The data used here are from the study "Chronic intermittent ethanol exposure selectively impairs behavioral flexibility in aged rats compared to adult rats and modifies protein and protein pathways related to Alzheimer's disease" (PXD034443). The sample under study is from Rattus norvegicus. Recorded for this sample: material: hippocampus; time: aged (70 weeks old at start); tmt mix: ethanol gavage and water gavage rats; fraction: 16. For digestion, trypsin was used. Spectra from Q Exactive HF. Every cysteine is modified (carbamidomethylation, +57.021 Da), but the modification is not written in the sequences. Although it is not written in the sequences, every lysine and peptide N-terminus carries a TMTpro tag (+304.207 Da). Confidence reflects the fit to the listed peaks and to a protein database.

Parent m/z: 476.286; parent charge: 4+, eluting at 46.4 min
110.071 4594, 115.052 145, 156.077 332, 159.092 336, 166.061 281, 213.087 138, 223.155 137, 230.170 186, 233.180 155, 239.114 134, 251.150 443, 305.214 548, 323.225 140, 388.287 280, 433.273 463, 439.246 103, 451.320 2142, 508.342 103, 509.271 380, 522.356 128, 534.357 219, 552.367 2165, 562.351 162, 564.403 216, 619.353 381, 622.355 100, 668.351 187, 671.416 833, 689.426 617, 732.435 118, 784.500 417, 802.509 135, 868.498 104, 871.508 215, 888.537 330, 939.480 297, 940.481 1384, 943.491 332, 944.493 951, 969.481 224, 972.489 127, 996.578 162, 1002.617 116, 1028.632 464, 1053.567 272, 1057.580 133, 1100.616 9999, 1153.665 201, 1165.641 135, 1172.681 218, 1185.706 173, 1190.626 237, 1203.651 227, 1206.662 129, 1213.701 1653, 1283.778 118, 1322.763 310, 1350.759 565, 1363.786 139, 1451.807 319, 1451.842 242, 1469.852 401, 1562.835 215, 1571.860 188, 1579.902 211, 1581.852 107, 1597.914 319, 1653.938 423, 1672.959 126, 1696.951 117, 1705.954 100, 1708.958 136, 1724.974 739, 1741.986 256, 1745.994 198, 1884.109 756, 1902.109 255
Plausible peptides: {"QWLRPDIHTK": "very high"}
Formula: C75[13C]14H142N20[15N]4O21; Matched intensity: 70%; Bonds covered: 8 of 9; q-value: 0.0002; Protein: Zinc finger protein 483 (Zfp483, A6KDV6); Position in protein: 76-85; Protein's organism: Rattus norvegicus; Observed mass: 1901.115 Da; Order taken from the database: P5-D6
Interpreted peaks:
110.071,imm(H)
159.092,imm(W)
213.087,internal PD
223.155,internal IH-28
239.114,internal HT
251.150,internal IH
305.214,tag ion
433.273,b1
451.320,y1
534.357,y2-18
552.367,y2
619.353,b2
671.416,y3-18
689.426,y3
732.435,b3
784.500,y4-18
802.509,y4
871.508,b4-17
888.537,b4
996.578,y6-18
1100.616,b6
1153.665,y7-17
1185.706,a7
1213.701,b7
1283.778,y8
1322.763,a8
1350.759,b8
1451.807,b9
1451.842,y9-18
1469.852,y9
1902.109,p